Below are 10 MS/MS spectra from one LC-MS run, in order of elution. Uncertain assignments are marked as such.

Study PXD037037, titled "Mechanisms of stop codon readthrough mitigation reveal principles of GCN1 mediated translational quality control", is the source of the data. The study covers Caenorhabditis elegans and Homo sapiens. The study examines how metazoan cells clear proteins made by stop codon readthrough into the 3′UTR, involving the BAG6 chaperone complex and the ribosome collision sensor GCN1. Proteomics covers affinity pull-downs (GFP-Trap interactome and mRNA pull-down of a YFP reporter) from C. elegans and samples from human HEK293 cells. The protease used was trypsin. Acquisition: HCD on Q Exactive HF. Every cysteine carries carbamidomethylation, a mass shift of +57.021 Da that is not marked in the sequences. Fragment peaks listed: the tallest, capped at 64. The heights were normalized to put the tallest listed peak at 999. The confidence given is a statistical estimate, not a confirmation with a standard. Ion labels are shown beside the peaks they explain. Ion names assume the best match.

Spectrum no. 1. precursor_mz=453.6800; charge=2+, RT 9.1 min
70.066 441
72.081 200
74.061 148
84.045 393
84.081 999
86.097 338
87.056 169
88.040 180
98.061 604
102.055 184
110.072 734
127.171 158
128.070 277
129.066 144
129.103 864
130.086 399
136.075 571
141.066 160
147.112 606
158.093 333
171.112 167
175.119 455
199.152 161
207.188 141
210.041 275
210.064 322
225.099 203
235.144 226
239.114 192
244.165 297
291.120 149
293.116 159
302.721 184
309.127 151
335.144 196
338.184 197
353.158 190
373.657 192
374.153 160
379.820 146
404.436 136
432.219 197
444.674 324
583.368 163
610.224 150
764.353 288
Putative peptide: unassigned
Precursor neutral mass: 905.345 Da

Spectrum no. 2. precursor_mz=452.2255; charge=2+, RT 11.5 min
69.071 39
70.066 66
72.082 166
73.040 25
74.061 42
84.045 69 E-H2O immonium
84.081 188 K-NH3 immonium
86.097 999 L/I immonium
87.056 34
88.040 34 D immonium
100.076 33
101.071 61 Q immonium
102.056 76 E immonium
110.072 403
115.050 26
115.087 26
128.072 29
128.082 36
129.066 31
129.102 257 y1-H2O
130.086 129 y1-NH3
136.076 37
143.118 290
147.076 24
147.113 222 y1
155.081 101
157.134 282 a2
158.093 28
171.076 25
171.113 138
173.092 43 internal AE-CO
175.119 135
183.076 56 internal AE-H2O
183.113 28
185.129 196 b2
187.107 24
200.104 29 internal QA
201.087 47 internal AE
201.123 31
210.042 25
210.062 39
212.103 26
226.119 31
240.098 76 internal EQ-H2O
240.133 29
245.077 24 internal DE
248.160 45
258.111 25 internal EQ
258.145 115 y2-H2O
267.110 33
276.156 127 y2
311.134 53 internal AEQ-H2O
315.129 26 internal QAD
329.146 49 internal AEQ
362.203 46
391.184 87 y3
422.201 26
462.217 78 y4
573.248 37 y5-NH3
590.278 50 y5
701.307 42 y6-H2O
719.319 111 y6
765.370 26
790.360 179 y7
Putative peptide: IAEQADEK, probability 98%
Theoretical neutral mass: 902.4345 Da
Backbone bonds with an ion: 7 of 7
Precursor neutral mass: 902.436 Da
Residues whose order the peaks leave open: none

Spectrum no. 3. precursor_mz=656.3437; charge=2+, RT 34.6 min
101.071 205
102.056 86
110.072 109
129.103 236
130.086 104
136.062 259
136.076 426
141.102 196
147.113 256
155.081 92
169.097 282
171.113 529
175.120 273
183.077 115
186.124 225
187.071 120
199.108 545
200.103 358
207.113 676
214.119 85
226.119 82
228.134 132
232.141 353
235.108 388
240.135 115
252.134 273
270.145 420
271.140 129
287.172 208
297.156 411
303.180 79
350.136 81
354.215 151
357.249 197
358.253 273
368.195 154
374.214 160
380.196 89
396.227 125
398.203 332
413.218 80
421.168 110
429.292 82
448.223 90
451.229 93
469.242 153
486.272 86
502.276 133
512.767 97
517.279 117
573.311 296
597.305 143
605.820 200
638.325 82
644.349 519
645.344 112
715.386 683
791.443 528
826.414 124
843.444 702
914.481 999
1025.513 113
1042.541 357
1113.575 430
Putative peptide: not identified
Precursor neutral mass: 1310.673 Da

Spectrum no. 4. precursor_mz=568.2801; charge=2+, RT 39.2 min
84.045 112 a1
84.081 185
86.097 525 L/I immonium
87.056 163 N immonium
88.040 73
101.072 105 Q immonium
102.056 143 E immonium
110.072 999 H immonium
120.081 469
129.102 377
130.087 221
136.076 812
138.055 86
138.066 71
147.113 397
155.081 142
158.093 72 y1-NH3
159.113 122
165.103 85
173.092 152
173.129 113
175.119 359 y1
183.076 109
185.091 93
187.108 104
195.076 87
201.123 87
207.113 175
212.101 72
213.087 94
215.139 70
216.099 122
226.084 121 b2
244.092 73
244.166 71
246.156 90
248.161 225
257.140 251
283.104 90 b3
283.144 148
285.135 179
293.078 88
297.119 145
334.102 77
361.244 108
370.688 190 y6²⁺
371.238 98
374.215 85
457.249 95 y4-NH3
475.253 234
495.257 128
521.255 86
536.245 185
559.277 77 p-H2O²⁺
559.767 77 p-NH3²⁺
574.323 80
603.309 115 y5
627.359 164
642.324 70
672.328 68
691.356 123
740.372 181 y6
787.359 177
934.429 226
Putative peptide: (pyro)-QNGIHEEGIR, probability 60%
Precursor neutral mass: 1134.546 Da

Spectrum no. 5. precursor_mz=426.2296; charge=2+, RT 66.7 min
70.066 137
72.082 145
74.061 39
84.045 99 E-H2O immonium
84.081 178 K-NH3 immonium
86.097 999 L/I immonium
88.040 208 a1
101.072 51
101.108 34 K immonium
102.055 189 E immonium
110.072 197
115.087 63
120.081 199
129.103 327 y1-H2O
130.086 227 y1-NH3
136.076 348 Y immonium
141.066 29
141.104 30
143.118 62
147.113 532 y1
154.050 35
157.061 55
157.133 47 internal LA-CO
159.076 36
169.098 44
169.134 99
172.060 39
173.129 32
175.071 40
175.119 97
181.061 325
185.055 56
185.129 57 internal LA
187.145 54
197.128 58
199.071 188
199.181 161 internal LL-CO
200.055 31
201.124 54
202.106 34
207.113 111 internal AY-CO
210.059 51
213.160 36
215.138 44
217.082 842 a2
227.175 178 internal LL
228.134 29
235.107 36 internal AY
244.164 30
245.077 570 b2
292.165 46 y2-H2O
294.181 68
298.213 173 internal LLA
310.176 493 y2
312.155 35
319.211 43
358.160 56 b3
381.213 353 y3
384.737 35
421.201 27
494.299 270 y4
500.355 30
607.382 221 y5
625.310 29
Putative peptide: DELLAYK, probability 80%
Precursor neutral mass: 850.445 Da

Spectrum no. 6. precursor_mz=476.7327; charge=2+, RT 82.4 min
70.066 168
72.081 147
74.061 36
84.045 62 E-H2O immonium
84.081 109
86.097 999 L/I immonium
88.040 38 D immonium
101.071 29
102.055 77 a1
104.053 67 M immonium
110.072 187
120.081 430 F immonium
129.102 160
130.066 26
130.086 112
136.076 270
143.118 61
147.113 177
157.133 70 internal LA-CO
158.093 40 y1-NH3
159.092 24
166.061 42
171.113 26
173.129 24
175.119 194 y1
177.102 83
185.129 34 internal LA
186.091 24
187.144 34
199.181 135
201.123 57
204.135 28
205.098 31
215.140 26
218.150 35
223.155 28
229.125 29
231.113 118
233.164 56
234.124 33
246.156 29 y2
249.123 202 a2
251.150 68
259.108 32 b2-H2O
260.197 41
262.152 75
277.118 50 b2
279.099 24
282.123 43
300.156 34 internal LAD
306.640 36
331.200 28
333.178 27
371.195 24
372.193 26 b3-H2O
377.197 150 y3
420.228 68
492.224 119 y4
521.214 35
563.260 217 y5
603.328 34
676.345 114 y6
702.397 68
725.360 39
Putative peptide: EFLADMAR, probability 95%
Theoretical neutral mass: 951.4484 Da
Backbone bonds with an ion: 6 of 7
Precursor neutral mass: 951.451 Da
Residues whose order the peaks leave open: E1-F2

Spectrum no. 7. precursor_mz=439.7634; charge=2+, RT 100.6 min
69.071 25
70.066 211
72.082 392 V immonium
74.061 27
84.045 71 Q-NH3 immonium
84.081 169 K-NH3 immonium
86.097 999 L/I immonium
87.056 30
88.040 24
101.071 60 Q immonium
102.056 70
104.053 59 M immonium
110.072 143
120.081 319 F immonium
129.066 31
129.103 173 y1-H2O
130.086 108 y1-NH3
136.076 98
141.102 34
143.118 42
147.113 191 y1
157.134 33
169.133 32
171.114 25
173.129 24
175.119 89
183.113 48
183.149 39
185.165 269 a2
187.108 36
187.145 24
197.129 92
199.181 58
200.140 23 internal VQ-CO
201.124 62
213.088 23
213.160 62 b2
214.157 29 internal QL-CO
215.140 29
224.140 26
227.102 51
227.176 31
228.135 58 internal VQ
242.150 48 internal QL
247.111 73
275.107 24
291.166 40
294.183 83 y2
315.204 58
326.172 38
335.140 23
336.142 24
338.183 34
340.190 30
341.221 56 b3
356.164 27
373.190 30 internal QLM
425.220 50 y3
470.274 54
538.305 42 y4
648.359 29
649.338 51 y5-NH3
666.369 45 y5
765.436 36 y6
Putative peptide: IVQLMFK, probability 95%
Theoretical neutral mass: 877.5095 Da
Backbone bonds with an ion: 6 of 6
Precursor neutral mass: 877.512 Da
Residues whose order the peaks leave open: none

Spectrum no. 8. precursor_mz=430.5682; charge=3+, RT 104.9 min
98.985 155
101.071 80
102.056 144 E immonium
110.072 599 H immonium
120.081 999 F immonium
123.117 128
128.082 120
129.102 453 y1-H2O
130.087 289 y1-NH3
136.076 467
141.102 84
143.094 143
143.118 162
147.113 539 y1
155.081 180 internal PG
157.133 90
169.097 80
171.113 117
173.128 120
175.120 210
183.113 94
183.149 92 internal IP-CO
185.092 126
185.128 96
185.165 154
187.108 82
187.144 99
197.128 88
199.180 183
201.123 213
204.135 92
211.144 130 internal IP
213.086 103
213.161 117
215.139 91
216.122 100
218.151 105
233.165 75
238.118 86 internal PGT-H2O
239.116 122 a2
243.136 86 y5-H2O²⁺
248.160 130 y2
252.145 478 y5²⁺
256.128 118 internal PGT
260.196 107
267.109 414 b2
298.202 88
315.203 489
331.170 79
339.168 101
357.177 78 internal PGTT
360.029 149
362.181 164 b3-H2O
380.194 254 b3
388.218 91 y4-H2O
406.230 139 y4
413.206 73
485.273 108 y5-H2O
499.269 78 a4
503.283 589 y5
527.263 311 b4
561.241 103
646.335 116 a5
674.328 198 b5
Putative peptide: HEIFFIPGTTK, probability 99%
Theoretical neutral mass: 1288.6816 Da
Backbone bonds with an ion: 8 of 10
Precursor neutral mass: 1288.683 Da
Residues whose order the peaks leave open: H1-E2, G8-T9

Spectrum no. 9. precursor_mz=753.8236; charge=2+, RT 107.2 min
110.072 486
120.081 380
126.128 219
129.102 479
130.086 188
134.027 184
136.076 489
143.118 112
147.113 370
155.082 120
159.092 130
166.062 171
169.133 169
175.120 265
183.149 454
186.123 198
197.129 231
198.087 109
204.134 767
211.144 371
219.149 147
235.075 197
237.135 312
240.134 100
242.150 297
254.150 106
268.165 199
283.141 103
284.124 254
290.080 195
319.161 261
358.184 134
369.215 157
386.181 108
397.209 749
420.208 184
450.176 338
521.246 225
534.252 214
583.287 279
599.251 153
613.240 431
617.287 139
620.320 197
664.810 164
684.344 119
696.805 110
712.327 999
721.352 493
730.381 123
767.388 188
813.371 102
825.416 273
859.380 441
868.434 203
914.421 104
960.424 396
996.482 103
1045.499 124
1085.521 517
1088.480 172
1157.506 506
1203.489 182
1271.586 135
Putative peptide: unknown
Precursor neutral mass: 1505.633 Da

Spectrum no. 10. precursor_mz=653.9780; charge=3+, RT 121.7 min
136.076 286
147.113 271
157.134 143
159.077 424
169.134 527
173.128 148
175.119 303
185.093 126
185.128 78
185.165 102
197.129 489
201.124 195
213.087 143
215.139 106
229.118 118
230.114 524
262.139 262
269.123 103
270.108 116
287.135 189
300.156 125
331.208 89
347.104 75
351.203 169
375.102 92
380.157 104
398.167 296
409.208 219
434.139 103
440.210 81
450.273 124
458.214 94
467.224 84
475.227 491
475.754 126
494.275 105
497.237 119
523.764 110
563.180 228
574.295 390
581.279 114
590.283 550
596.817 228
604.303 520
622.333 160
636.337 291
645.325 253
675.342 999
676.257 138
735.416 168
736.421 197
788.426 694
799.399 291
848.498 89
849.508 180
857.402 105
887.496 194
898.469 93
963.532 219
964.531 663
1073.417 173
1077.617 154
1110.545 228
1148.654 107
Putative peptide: none found
Precursor neutral mass: 1958.912 Da